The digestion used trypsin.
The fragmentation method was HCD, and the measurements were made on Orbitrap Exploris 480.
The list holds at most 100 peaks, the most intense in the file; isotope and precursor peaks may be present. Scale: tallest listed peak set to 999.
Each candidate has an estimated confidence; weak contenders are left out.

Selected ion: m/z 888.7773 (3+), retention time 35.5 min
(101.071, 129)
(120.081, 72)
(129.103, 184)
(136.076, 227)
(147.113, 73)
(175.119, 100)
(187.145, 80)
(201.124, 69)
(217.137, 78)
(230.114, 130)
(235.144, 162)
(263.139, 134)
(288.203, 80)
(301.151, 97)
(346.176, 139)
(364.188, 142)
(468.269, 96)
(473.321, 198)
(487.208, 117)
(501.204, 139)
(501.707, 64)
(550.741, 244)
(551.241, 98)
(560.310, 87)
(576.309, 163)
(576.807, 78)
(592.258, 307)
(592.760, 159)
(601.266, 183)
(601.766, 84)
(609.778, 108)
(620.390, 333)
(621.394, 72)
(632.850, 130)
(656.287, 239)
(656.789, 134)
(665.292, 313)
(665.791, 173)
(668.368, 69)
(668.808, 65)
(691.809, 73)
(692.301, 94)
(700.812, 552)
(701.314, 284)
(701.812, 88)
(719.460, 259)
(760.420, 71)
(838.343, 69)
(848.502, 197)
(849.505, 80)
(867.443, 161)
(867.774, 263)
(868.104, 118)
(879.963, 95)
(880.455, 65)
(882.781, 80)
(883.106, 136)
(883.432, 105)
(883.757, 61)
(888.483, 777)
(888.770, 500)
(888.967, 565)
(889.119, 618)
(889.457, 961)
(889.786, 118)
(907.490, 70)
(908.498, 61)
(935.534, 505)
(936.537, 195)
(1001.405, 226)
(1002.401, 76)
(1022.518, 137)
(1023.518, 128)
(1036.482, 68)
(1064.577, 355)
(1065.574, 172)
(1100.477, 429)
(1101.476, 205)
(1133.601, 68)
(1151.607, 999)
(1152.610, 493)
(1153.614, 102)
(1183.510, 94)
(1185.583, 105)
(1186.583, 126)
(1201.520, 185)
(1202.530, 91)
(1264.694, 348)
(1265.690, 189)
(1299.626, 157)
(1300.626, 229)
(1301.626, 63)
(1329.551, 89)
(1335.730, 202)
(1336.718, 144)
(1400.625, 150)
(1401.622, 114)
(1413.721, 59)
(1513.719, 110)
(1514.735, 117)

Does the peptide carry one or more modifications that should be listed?
Yes, namely oxidation on M1.

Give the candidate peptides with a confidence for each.
- M(ox)EEERFYVTQALSESEVFGKLR, 0.99

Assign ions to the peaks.
101.07 (imm(Q)), 120.08 (imm(F)), 136.08 (imm(Y)), 175.12 (y1), 201.12 (internal-VT), 230.11 (internal-TQ), 235.14 (internal-YV-CO), 263.14 (internal-YV), 288.20 (y2), 301.15 (internal-TQA), 346.18 (internal-YVT-H2O), 364.19 (internal-YVT), 468.27 (y8++), 473.32 (y4), 501.20 (b7++), 501.71 (b7++ 13C), 550.74 (b8++), 551.24 (b8++ 13C), 576.31 (y10++), 576.81 (y10++ 13C), 592.26 (b9-H2O++), 592.76 (b9-H2O++ 13C), 601.27 (b9++), 601.77 (b9++ 13C), 620.39 (y5), 621.39 (y5 13C), 632.85 (y11++), 656.29 (b10-H2O++), 656.79 (b10-H2O++ 13C), 665.29 (b10++), 665.79 (b10++ 13C), 668.37 (y12++), 691.81 (b11-H2O++), 692.30 (b11-NH3++), 700.81 (b11++), 701.31 (b11++ 13C), 701.81 (b11++ 13C2), 719.46 (y6), 838.34 (b6), 848.50 (y7), 849.51 (y7 13C), 867.44 (prec-CH4SO+++), 867.77 (prec-CH4SO+++ 13C), 868.10 (prec-CH4SO+++ 13C2), 888.77 (prec+++), 935.53 (y8), 936.54 (y8 13C), 1001.41 (b7), 1002.40 (b7 13C), 1036.48 (b8-CH4SO), 1064.58 (y9), 1065.57 (y9 13C), 1100.48 (b8), 1101.48 (b8 13C), 1133.60 (y10-H2O), 1151.61 (y10), 1152.61 (y10 13C), 1153.61 (y10 13C2), 1183.51 (b9-H2O), 1201.52 (b9), 1202.53 (b9 13C), 1264.69 (y11), 1265.69 (y11 13C), 1335.73 (y12), 1400.63 (b11), 1401.62 (b11 13C), 1513.72 (b12)

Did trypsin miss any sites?
2 missed, following R5 and K20.

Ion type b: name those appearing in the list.
b6, b7, b8, b9, b10, b11 and b12.

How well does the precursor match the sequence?
Theory gives m/z 888.7706; the error is then +7.5 ppm.

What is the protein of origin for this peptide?
Uncharacterized protein (MMP0884, Q6LYV3, Methanococcus maripaludis), residues 1 to 22.